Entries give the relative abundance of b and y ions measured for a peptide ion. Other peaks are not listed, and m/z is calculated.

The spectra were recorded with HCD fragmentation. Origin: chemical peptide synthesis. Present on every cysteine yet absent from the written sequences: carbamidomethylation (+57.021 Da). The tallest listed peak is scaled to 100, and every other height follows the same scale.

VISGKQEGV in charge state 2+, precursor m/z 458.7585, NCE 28
[
'118.0863': 1 "y1"
'175.1077': 3 "y2"
'213.1598': 21 "b2"
'300.1918': 1 "b3"
'352.6823': 1 "y7++"
'400.2191': 2 "b8++"
'409.2243': 2 "y8++"
'432.2089': 4 "y4"
'560.3038': 3 "y5"
'617.3253': 7 "y6"
'704.3574': 100 "y7"
'742.4094': 1 "b7"
'799.4308': 3 "b8"
'817.4414': 8 "y8"
]

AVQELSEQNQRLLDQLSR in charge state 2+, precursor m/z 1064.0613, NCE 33
[
'171.1128': 2 "b2"
'175.1190': 15 "y1"
'262.1510': 14 "y2"
'299.1714': 4 "b3"
'375.2350': 3 "y3"
'428.2140': 14 "b4"
'503.2936': 100 "y4"
'541.2980': 4 "b5"
'618.3206': 9 "y5"
'685.8786': 21 "y11++"
'844.4887': 8 "y7"
'850.4579': 14 "y14++"
'979.0085': 3 "y16++"
'1028.5427': 3 "y17++"
'1509.8020': 4 "b13"
'1624.8290': 34 "b14"
]

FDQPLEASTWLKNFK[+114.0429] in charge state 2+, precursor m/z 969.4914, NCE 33
[
'261.1557': 84 "y1"
'263.1026': 54 "b2"
'391.1612': 54 "b3"
'408.2242': 48 "y2"
'522.2671': 43 "y3"
'650.3621': 100 "y4"
'763.4461': 58 "y5"
'774.4145': 32 "y12++"
'949.5254': 38 "y6"
'1050.5731': 34 "y7"
'1137.6051': 49 "y8"
'1208.6422': 60 "y9"
'1288.6208': 15 "b11"
'1337.6848': 44 "y10"
'1450.7689': 12 "y11"
'1530.7587': 17 "b13"
'1547.8217': 54 "y12"
]

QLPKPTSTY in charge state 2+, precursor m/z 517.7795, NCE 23
[
'182.0812': 24 "y1"
'242.1499': 29 "b2"
'283.1288': 9 "y2"
'370.1609': 1 "y3"
'397.2082': 27 "y7++"
'427.2425': 2 "b8++"
'568.2613': 13 "y5"
'696.3563': 2 "y6"
'752.4301': 2 "b7"
'793.4091': 100 "y7"
'853.4778': 5 "b8"
'906.4931': 1 "y8"
]

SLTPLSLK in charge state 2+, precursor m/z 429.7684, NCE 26
[
'147.1128': 10 "y1"
'201.1234': 39 "b2"
'260.1969': 3 "y2"
'279.1865': 7 "y5++"
'302.1711': 9 "b3"
'329.7103': 9 "y6++"
'347.2289': 9 "y3"
'399.2238': 2 "b4"
'460.3130': 6 "y4"
'512.3079': 4 "b5"
'557.3657': 55 "y5"
'658.4134': 100 "y6"
]

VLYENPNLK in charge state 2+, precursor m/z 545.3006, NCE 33
[
'147.1128': 16 "y1"
'213.1598': 46 "b2"
'260.1969': 10 "y2"
'374.2398': 9 "y3"
'376.2231': 3 "b3"
'439.2243': 10 "y7++"
'471.2926': 90 "y4"
'585.3355': 45 "y5"
'714.3781': 32 "y6"
'877.4414': 100 "y7"
'990.5255': 18 "y8"
]

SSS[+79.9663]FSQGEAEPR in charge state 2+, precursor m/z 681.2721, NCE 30
[
'175.0713': 12 "b2"
'175.1190': 12 "y1"
'272.1717': 94 "y2"
'342.0697': 5 "b3"
'401.2143': 16 "y3"
'472.2514': 30 "y4"
'601.2940': 17 "y5"
'658.3155': 100 "y6"
'786.3741': 55 "y7"
'873.4061': 88 "y8"
'1020.4745': 28 "y9"
'1187.4729': 5 "y10"
]

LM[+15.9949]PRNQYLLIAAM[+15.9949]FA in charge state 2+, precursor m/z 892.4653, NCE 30
[
'237.1234': 19 "y2"
'261.1267': 8 "b2"
'384.1588': 38 "y3"
'455.1959': 12 "y4"
'460.2263': 13 "b7++"
'514.2806': 2 "b4"
'516.7684': 53 "b8++"
'526.2330': 8 "y5"
'573.3104': 100 "b9++"
'628.3235': 1 "b5"
'629.8525': 50 "b10++"
'639.3171': 5 "y6"
'665.3710': 53 "b11++"
'700.8896': 14 "b12++"
'752.4011': 3 "y7"
'756.3821': 5 "b6"
'762.4056': 2 "y13++"
'774.4073': 2 "b13++"
'919.4454': 10 "b7"
'1032.5295': 26 "b8"
'1145.6135': 45 "b9"
'1258.6976': 54 "b10"
'1329.7347': 29 "b11"
'1400.7719': 24 "b12"
'1523.8040': 5 "y13"
'1547.8073': 5 "b13"
]

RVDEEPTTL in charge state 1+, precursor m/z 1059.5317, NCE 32
[
'233.1496': 4 "y2"
'256.1768': 10 "b2"
'371.2037': 98 "b3"
'431.2500': 17 "y4"
'500.2463': 43 "b4"
'629.2889': 100 "b5"
'827.3893': 6 "b7"
'928.4371': 11 "b8"
]

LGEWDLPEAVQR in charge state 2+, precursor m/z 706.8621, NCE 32
[
'171.1128': 11 "b2"
'175.1190': 5 "y1"
'300.1554': 14 "b3"
'303.1775': 4 "y2"
'350.1928': 3 "y6++"
'402.2459': 3 "y3"
'406.7349': 1 "y7++"
'473.2831': 10 "y4"
'486.2347': 4 "b4"
'601.2617': 9 "b5"
'602.3256': 3 "y5"
'699.3784': 100 "y6"
'714.3457': 3 "b6"
'812.4625': 25 "y7"
'927.4894': 26 "y8"
'1113.5687': 11 "y9"
'1299.6328': 3 "y11"
]

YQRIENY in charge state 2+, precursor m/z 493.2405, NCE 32
[
'182.0812': 64 "y1"
'281.1608': 2 "b4++"
'292.1292': 18 "b2"
'296.1241': 14 "y2"
'345.6821': 10 "b5++"
'402.7036': 6 "b6++"
'448.2303': 46 "b3"
'561.3143': 20 "b4"
'690.3569': 92 "b5"
'694.3519': 60 "y5"
'804.3999': 100 "b6"
'822.4105': 50 "y6"
]

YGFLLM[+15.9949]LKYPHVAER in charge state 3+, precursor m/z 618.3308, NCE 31
[
'175.1190': 33 "y1"
'221.0921': 44 "b2"
'306.1666': 22 "y5++"
'354.6930': 22 "y6++"
'368.1605': 67 "b3"
'375.1987': 11 "y3"
'436.2247': 22 "y7++"
'474.2671': 33 "y4"
'481.2445': 11 "b4"
'500.2722': 22 "y8++"
'556.8142': 22 "y9++"
'611.3260': 22 "y5"
'630.3319': 67 "y10++"
'686.8739': 100 "y11++"
'708.3787': 100 "y6"
'743.4160': 78 "y12++"
'816.9501': 44 "y13++"
'845.4609': 78 "y14++"
'871.4421': 67 "y7"
'999.5370': 22 "y8"
]